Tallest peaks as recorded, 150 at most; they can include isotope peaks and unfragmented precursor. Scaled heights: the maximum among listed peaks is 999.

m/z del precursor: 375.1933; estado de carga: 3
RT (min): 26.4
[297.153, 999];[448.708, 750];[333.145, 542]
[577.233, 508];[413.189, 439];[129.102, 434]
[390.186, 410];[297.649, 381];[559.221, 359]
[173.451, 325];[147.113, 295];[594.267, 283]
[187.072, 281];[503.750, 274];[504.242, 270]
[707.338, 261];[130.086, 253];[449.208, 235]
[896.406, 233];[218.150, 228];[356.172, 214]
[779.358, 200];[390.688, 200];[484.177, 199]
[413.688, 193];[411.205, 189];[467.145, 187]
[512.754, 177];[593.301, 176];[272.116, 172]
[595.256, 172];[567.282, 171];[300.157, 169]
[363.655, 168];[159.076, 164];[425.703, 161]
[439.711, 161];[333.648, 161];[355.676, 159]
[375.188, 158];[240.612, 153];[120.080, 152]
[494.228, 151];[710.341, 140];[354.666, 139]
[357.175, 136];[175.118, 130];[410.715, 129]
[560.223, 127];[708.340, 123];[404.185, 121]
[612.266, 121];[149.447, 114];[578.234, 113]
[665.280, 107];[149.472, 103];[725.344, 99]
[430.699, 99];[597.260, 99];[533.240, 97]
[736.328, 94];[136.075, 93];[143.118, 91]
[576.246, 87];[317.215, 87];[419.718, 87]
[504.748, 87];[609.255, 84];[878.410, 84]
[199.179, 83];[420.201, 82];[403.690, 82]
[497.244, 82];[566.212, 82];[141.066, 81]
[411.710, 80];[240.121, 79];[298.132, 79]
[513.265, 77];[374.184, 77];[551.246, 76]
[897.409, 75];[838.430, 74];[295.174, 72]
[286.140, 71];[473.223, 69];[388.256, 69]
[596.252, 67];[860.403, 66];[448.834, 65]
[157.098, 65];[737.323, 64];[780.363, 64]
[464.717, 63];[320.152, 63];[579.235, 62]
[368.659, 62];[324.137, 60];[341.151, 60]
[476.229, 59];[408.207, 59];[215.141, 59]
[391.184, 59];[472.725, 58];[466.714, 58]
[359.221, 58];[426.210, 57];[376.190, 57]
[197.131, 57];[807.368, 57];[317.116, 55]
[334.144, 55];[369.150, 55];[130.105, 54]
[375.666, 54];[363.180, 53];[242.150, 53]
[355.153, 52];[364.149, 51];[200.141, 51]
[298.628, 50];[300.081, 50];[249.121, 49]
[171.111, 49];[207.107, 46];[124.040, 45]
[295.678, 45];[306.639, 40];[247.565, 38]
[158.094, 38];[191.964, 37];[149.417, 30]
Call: VGEIIDAAVAK with a calcium ion in place of two protons (+37.947 Da); the site is not settled (confidence 90%)
From protein: Protein RecA (recA, Q8RFY0) | Taxon: Fusobacterium nucleatum
Peaks accounted for: {"129.102": "a2", "147.113": "y1", "594.267": "y6-H2O", "503.750": "y10-H2O++", "504.242": "y10-NH3++", "707.338": "y7-H2O", "130.086": "y1-NH3", "218.150": "y2", "779.358": "a8", "411.205": "y8-NH3++", "512.754": "y10++", "300.157": "internal GEI", "354.666": "y7-NH3++", "410.715": "y8-H2O++", "708.340": "y7-H2O iso1", "612.266": "y6", "665.280": "b6", "725.344": "y7", "736.328": "b7", "317.215": "y3", "419.718": "y8++", "504.748": "y10-NH3++ iso1", "411.710": "y8-NH3++ iso1", "838.430": "y8", "286.140": "b3", "388.256": "y4", "157.098": "b2", "780.363": "a8 iso1", "807.368": "b8", "130.105": "a2 iso1", "363.180": "y7++", "242.150": "internal AAV", "200.141": "y2-H2O", "306.639": "y6++"}

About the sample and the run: The sample was obtained from Fusobacterium nucleatum subsp. nucleatum ATCC 23726. Recorded for this sample: strain: ATCC 23726. Proteolysis: trypsin. The spectra come from Orbitrap Fusion, and fragmentation was by HCD.